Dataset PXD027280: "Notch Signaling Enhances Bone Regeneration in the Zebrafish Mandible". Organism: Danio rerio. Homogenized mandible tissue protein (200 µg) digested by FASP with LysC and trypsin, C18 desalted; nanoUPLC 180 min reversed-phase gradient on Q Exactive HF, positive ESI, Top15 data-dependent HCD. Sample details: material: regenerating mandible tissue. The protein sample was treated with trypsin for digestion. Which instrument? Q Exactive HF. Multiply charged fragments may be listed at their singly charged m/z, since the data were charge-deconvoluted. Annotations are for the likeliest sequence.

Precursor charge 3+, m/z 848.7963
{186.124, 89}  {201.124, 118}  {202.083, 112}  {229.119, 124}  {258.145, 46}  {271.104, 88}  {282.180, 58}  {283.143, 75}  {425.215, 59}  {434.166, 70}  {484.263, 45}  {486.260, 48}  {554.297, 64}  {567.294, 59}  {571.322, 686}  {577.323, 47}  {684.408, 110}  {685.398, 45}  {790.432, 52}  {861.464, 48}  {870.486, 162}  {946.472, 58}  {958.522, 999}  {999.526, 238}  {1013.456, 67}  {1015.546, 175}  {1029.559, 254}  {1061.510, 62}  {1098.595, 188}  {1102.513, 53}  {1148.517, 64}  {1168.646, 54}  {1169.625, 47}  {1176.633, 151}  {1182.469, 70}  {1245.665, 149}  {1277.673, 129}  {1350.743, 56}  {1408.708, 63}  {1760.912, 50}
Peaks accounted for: y5 = 577.323, y7 +NV = 790.432, y8 +A = 861.464, y9 +P = 958.522, y10 +A = 1029.559, y11 +F = 1176.633, y12 +T = 1277.673, y17 = 1760.912, b2 +VE = 229.119, b5 +TGV = 486.260, b11 = 1168.646, b13-H2O = 1350.743, a2 = 201.124, internal TGV = 258.145, internal PAN = 283.143, internal PGMVV = 484.263
Best match: VETGVLK[+57.0215]PGMVVTFAPANVTTEVK
How sure: outside chance
Close rivals: VETGVLKPGM[+57.0215]VVTFAPANVTTEVK - outside chance
Too few site-determining ions to place the modification firmly.
Measured neutral mass: 2543.367 Da